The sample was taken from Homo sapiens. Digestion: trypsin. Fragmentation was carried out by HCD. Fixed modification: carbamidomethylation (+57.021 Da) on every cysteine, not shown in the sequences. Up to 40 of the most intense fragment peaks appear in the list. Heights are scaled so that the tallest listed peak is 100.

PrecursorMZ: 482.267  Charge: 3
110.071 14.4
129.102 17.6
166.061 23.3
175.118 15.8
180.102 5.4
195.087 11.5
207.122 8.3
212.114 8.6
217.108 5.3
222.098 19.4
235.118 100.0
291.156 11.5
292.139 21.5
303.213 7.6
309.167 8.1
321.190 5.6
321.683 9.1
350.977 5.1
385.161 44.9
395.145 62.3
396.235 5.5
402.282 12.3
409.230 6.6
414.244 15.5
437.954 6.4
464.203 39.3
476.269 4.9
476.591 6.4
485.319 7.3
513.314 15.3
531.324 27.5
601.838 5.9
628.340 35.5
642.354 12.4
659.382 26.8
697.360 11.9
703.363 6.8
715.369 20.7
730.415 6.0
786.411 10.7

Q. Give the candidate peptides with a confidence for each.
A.
1. RGLSVDSAQEVKR | 99%

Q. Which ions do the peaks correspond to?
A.
175.118: y_1
303.213: y_2
321.190: y_5-H2O²⁺
321.683: y_5-NH3²⁺
396.235: b_4-H2O
402.282: y_3
409.230: y_7²⁺
414.244: b_4
476.591: parent-NH3³⁺
485.319: a_5
513.314: b_5
531.324: y_4
628.340: b_6
642.354: y_5-NH3
659.382: y_5
697.360: b_7-H2O
715.369: b_7
730.415: y_6
786.411: b_8

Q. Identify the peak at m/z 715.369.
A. It is b_7 at m/z 715.369: the first 7 residues (RGLSVDS), charge 1+.

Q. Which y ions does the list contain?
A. y1, y2, y3, y4, y5, y6 and y7.